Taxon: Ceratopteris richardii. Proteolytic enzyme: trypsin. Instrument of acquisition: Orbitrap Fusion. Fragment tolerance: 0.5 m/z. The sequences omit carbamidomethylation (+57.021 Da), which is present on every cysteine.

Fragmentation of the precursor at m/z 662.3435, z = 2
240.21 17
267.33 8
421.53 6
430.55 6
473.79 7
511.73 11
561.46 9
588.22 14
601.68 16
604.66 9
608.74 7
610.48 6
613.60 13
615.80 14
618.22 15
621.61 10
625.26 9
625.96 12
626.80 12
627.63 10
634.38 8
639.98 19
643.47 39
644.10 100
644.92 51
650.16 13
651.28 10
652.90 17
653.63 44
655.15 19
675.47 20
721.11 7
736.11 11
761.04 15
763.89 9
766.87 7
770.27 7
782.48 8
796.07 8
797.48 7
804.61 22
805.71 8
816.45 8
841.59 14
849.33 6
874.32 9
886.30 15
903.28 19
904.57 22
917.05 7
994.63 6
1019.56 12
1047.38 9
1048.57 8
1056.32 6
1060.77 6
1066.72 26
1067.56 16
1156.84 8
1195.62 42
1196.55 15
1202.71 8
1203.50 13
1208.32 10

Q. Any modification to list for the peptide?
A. Modifications to report: none.

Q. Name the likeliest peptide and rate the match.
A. KEYVESLAQEK
Chance of being right: 0.99
Also possible: none

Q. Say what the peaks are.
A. 588.22 [y5], 675.47 [y6], 804.61 [y7], 1066.72 [y9], 1195.62 [y10], 849.33 [b7], 240.21 [b2-H2O], 653.63 [prec-H2O^2], 805.71 [y7 isotope], 1067.56 [y9 isotope], 1196.55 [y10 isotope]

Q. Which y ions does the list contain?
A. y5, y6, y7, y9 and y10.